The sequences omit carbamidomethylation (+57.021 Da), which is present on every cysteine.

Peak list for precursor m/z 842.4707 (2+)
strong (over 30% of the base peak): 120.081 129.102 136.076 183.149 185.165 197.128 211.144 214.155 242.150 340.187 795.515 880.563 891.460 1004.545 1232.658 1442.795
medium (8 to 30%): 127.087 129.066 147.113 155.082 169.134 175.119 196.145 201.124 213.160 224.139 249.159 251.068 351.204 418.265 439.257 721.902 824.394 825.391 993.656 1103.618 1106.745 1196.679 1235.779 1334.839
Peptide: QIPIEVLNEMVASLK, secure, 99%
Modifications: none
Molecular formula: C75H130N18O23S
Calculated mass: 1682.9277 Da
Error: -0.5 ppm
Matched intensity: 40%
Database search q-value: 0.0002
Measured neutral mass: 1682.927 Da
Residues whose order the peaks leave open: Q1-I2, P3-I4, N8-V11, A12-L14
Peak assignments: {"y1-H2O": 129.102, "y1": 147.113, "a2": 214.155, "b2-H2O": 224.139, "b2": 242.150, "int PIE": 340.187, "y4": 418.265, "int PIEV": 439.257, "y13 2+": 721.902, "y8": 891.460, "y9": 1004.545, "y10": 1103.618, "y11": 1232.658, "y13": 1442.795}

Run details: The material is from Pocillopora acuta. Protein digestion was performed with trypsin. Instrument: Q Exactive HF (fragmentation by HCD).